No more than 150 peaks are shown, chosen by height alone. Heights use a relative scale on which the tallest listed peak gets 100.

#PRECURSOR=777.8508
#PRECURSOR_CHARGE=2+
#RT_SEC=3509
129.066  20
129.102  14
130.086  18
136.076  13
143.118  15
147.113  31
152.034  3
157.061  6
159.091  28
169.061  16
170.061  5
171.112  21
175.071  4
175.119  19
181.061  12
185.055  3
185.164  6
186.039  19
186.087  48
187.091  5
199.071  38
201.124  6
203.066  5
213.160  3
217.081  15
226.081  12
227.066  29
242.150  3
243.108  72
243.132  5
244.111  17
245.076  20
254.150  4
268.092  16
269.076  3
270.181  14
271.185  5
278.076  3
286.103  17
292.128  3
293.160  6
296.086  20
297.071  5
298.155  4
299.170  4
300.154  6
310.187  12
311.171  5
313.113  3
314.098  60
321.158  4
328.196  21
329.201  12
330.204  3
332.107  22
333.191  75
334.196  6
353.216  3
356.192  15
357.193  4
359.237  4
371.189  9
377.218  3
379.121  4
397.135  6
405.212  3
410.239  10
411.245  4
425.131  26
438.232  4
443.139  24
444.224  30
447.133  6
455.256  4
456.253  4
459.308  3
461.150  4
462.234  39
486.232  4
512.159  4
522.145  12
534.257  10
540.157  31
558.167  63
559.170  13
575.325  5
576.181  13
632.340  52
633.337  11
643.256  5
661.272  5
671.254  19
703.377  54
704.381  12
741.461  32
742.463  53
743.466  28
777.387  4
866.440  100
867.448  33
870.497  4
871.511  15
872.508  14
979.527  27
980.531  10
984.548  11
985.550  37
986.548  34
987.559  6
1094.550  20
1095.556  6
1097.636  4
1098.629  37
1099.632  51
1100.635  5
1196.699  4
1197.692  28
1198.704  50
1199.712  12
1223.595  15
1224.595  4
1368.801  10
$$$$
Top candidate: EN(deam)SEDIYAGIEWK
Probability: 98%
Mods: deamidation on N2 | Monoisotopic mass: 1553.6886 Da | Mass error: -1.0 ppm | Intensity explained: 48% | Bonds covered: 10 of 12 | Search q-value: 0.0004 | Taxon: Escherichia coli | Neutral mass: 1553.687 Da
Fragment annotation:
y1	147.113
y2	333.191
y3	462.234
y5	632.340
y6	703.377
y7	866.440
y8	979.527
y9	1094.550
y10	1223.595
b2	245.076
b3	332.107
b4	461.150
b5	576.181
y1-H2O	129.102
y1-NH3	130.086
y3-H2O	444.224
b2-H2O	227.066
b3-H2O	314.098
b4-H2O	443.139
b5-H2O	558.167
b6-H2O	671.254
a2	217.081
int(AG)	129.066
int(GI-CO)	143.118
int(GI)	171.112
int(N(deam)S-CO)	175.071
int(N(deam)S-H2O)	185.055
int(N(deam)S)	203.066
int(AGI)	242.150
int(IE)	243.132
int(YAG)	292.128
int(GIE)	300.154
int(AGIE)	371.189
int(IYAG)	405.212
int(N(deam)SED)	447.133
int(GIEW)	486.232
imm(Y)	136.076
imm(W)	159.091
y2 iso1	334.196
b5-H2O iso1	559.170
y6 iso1	704.381
y7 iso1	867.448
y8 iso1	980.531
y9 iso1	1095.556
y10 iso1	1224.595

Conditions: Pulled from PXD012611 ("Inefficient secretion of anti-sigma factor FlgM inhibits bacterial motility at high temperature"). Organism: Escherichia coli. The sample: run type: fraction series; material: cells; pool: peptides of all growth temperatures (37°C and 42°C); extract: high pH reversed-phase peptide fraction. The sample was digested using trypsin. MS used: Q Exactive.